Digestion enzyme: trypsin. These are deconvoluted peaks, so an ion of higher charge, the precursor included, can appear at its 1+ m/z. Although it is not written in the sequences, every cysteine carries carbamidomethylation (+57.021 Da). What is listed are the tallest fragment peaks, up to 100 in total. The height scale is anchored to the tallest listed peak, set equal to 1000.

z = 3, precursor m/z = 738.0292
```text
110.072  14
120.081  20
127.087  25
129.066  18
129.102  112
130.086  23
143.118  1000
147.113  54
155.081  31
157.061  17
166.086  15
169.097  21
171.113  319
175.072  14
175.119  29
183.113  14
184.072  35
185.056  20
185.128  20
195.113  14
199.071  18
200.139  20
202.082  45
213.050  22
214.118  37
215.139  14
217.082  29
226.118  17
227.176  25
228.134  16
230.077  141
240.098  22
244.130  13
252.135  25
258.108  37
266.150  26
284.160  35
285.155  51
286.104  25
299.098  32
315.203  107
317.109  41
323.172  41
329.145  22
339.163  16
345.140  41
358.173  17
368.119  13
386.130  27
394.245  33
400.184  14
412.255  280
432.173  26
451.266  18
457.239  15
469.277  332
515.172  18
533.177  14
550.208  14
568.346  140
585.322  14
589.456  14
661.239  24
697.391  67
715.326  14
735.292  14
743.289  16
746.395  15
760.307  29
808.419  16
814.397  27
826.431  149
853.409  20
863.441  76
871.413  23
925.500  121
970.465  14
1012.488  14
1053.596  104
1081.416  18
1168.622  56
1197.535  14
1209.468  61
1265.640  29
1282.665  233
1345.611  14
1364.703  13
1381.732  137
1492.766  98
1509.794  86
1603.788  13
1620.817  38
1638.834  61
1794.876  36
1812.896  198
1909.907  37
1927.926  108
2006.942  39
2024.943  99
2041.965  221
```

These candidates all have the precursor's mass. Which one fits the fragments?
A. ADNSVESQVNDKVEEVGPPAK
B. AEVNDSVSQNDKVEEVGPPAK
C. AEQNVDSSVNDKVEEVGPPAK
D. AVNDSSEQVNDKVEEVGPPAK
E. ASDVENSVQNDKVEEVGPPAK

D

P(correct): 99%
Ion assignments: 143.118 [a2]; 469.277 [y5]; 171.113 [b2]; 412.255 [y4]; 1282.665 [y12]; 2041.965 [y19]; 1812.896 [y17]; 826.431 [y8]; 230.077 [internal ND]; 568.346 [y6]; 1381.732 [y13]; 925.500 [y9]; 129.102 [y1-H2O]; 1927.926 [y18]; 315.203 [y3]; 1053.596 [y10]; 2024.943 [y19-NH3]; 1492.766 [y14-NH3]; 1509.794 [y14]; 863.441 [y16 2+]; 697.391 [y7]; 1638.834 [y15]; 1168.622 [y11]; 147.113 [y1]; 285.155 [b3]; 202.082 [internal ND-CO]; 323.172 [internal GPPA]; 317.109 [internal NDS]; 345.140 [internal SEQ]; 1620.817 [y15-H2O]; 214.118 [internal VN]; 1909.907 [y18-H2O]; 258.108 [internal EQ]; 1794.876 [y17-H2O]; 394.245 [y4-H2O]; 299.098 [internal NDS-H2O]; 155.081 [internal GP]; 1265.640 [y12-NH3]; 217.082 [internal SE]; 432.173 [internal SSEQ]; 266.150 [internal PPA]; 252.135 [internal GPP]; 127.087 [internal GP-CO]; 130.086 [y1-NH3]; 240.098 [internal EQ-H2O]; 329.145 [internal VND]; 169.097 [internal PA]; 200.139 [y2-H2O]; 199.071 [internal SE-H2O]; 157.061 [internal SS-H2O]; 358.173 [internal NDK]; 228.134 [internal QV]; 808.419 [y8-H2O]; 746.395 [y14-H2O 2+]; 457.239 [internal VNDK]; 400.184 [b4]; 195.113 [internal PP]; 175.072 [internal SS]; 1012.488 [y19-H2O 2+]; 1364.703 [y13-NH3]; 244.130 [internal DK]